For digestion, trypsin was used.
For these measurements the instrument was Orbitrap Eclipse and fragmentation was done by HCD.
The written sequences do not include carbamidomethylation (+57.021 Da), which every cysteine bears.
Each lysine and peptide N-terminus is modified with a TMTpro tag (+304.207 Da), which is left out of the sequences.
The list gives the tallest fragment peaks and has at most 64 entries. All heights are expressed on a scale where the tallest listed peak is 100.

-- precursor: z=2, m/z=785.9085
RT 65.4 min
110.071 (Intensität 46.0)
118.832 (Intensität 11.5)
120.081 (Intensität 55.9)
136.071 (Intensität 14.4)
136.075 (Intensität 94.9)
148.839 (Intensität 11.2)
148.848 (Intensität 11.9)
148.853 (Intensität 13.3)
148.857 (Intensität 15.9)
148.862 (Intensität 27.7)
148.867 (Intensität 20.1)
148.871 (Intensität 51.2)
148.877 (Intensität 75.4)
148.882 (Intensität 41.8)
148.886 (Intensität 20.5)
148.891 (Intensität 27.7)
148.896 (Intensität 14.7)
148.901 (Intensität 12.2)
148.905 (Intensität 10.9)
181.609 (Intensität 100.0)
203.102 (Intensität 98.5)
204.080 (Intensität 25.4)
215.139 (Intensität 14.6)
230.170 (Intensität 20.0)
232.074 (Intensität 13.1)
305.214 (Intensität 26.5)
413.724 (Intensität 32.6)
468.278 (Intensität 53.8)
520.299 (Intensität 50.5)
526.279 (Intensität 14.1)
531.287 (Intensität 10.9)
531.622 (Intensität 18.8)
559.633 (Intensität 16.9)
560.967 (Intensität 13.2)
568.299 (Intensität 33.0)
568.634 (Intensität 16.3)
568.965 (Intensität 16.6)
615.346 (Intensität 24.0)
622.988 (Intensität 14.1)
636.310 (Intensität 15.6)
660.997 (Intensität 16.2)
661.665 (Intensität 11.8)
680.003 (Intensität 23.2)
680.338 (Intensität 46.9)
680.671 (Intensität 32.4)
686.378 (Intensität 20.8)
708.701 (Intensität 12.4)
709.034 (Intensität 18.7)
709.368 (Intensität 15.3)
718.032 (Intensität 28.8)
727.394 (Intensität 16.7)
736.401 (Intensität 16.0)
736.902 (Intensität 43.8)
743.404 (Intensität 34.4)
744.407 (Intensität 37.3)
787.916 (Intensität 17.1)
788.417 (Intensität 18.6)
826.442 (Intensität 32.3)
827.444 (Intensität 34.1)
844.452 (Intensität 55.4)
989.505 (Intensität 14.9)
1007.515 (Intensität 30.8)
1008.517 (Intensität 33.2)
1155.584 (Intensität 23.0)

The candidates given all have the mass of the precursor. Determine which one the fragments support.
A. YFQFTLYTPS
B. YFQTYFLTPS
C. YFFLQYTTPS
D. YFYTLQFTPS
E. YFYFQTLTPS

B, namely YFQTYFLTPS. Looking at matched b and y ions, we get 4 for A, 6 for B, 3 for C, 3 for D and 3 for E.

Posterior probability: 99%
Ion assignments:
- 120.081: Imm-F
- 136.075: Imm-Y
- 203.102: y(2)
- 305.214: intact tag
- 468.278: b(1)
- 615.346: b(2)
- 743.404: b(3)
- 826.442: b(4)-H2O
- 827.444: b(4)-H2O+i
- 844.452: b(4)
- 989.505: b(5)-H2O
- 1007.515: b(5)
- 1008.517: b(5)+i